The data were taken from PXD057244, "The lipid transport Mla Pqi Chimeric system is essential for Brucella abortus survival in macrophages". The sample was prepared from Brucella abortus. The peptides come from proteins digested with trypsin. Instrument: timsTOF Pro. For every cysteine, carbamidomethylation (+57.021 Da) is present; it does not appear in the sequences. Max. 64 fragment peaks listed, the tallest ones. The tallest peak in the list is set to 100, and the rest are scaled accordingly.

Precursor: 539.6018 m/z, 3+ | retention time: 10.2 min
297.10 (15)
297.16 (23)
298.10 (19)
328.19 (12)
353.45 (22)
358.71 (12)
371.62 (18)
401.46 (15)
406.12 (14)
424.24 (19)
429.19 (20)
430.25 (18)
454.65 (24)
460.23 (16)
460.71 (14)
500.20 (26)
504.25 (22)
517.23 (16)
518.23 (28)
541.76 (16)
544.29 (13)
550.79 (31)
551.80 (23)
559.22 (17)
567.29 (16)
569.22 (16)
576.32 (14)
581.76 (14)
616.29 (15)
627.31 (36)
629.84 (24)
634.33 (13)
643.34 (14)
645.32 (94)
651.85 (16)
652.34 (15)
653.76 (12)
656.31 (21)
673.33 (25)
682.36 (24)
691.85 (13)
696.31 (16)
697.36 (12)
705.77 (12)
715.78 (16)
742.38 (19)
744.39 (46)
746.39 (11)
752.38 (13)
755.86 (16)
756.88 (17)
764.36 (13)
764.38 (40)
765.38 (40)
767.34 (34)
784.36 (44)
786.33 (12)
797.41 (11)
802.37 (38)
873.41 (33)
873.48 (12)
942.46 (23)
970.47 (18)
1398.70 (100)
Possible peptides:
* KAQTESVAERPSNEA, probability 0.99
PTMs: none
Molecular formula: C65H109N21O27
Calculated mass: 1615.7802 Da
Backbone bonds with an ion: 8 of 14
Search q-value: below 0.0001
From protein: N5-carboxyaminoimidazole ribonucleotide mutase (purE, Q57BD7)
Position in protein: 148-162
Species: Brucella abortus
Precursor neutral mass: 1615.784 Da
Residues whose order the peaks leave open: K1-Q3, T4-S6, P11-N13
Identified fragments:
517.23,y5
673.33,y6 +R
802.37,y7 +E
873.41,y8 +A
328.19,b3 +KAQ
645.32,b6 +TES
744.39,b7 +V
550.79,b10 2+ +AER
1398.70,b13 +PSN
764.38,b14 2+ +E
500.20,y5-NH3
656.31,y6-NH3
784.36,y7-H2O
627.31,b6-H2O
797.41,b8-H2O
634.33,b12-NH3 2+
755.86,b14-NH3 2+